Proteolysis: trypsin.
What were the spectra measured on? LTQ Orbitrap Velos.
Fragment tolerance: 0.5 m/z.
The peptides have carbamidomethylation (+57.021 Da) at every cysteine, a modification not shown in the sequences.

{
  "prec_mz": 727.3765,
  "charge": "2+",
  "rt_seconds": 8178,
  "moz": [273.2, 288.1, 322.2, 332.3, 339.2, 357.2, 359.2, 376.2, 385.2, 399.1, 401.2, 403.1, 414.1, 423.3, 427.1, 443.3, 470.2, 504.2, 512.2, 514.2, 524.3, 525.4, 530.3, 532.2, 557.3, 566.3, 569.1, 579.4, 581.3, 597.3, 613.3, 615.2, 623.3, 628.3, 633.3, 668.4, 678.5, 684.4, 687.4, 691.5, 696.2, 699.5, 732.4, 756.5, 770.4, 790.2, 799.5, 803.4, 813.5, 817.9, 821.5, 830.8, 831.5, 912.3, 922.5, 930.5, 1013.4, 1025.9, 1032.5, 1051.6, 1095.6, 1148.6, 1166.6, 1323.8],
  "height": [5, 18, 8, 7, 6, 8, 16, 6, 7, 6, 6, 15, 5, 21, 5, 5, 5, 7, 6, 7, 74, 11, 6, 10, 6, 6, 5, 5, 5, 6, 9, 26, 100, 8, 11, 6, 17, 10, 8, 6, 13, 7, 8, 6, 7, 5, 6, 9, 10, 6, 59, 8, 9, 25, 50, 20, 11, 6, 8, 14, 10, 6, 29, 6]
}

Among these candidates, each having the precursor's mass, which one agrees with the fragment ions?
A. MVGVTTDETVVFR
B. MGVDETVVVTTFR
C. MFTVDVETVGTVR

B (MGVDETVVVTTFR).

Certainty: firm, 99%
Explained peaks: 288.1 b(3); 322.2 y(2); 385.2 b(4)-H2O; 403.1 b(4); 423.3 y(3); 504.2 a(5); 514.2 b(5)-H2O; 524.3 y(4); 525.4 y(4) M+1; 532.2 b(5); 615.2 b(6)-H2O; 623.3 y(5); 633.3 b(6) or y(11)++; 732.4 b(7); 803.4 a(8) or y(7)-H2O; 813.5 b(8)-H2O; 821.5 y(7); 831.5 b(8); 922.5 y(8); 930.5 b(9); 1051.6 y(9); 1148.6 y(10)-H2O; 1166.6 y(10)